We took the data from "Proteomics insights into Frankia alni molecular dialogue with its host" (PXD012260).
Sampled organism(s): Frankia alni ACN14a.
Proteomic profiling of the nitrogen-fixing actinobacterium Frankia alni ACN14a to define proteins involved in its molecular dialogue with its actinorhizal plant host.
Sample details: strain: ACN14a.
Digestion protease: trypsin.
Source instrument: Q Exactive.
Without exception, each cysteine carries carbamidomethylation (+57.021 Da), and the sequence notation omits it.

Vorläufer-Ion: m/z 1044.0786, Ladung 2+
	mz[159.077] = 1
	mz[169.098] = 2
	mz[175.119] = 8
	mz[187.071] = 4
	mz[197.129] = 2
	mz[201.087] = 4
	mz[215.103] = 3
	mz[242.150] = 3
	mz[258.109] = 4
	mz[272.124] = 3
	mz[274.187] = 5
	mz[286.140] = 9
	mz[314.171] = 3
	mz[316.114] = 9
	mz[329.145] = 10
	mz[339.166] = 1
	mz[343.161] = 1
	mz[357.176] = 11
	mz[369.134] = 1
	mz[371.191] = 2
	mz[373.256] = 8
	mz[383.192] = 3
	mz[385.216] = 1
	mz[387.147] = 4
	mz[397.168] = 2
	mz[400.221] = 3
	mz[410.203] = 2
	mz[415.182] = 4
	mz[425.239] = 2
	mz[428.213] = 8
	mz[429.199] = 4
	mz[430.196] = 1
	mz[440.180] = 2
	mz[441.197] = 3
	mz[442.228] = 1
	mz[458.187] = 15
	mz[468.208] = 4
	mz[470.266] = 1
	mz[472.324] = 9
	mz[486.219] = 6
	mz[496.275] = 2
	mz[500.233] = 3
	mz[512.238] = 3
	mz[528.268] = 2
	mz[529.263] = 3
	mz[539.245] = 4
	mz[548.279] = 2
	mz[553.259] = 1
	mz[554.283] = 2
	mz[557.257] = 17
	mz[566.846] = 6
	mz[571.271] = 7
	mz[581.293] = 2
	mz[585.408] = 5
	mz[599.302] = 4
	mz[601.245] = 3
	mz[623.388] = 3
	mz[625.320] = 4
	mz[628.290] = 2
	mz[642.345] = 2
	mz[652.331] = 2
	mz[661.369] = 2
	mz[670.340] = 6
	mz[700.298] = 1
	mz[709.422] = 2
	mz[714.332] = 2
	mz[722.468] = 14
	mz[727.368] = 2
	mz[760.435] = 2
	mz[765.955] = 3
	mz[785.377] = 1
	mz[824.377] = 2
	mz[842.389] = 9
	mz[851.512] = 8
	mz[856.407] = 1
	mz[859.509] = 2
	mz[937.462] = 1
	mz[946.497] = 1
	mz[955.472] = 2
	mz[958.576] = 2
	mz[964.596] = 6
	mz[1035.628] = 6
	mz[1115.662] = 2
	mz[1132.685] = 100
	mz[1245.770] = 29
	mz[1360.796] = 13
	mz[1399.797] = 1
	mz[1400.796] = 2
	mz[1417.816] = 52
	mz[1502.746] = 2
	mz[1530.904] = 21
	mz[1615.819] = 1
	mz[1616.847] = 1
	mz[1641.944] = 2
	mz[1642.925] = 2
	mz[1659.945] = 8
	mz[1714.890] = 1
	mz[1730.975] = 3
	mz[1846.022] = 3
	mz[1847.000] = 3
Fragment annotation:
y1 +R	175.119
y2 +V	274.187
y3 +V	373.256
y4 +V	472.324
y5 +I	585.408
y6 +H	722.468
y7 +E	851.512
y8 +L	964.596
y9 +A	1035.628
y10 +P	1132.685
y10^2	566.846
y11 +L	1245.770
y11^2	623.388
y12 +D	1360.796
y13 +G	1417.816
y14 +L	1530.904
y14^2	765.955
y15 +E	1659.945
y16 +A	1730.975
y17 +D	1846.022
b3 +AAV	242.150
b4 +D	357.176
b5 +A	428.213
b6 +E	557.257
b7 +L	670.340
b8 +G	727.368
b9 +D	842.389
b10 +L	955.472
b15	1502.746
b16 +I	1615.819
b17 +V	1714.890
y10-NH3	1115.662
y13-H2O	1399.797
y13-NH3	1400.796
y15-H2O	1641.944
y15-NH3	1642.925
b4-H2O	339.166
b5-H2O	410.203
b6-H2O	539.245
b7-H2O	652.331
b9-H2O	824.377
b10-H2O	937.462
a5	400.221
a6	529.263
a7	642.345
internal DA-CO	159.077
internal PA	169.098
internal DA	187.071
internal AE	201.087
internal VD	215.103
internal AVD	286.140
internal AEL	314.171
internal DAE	316.114
internal AELG	371.191
internal GDLP	383.192
internal VDAE	415.182
internal DAEL	429.199
internal PALEH	548.279
internal PALEHI	661.369
ID: AAVDAELGDLPALEHIVVVR (firm)
Modified residues: none; Formula: C93H155N25O29; Precursor error: +0.2 ppm; Bonds covered: 17 of 19; Source protein: Acetate--CoA ligase (acs, Q0RDF8); Residues: 240-259; Measured neutral mass: 2086.143 Da; Order not shown by the fragments: A1-V3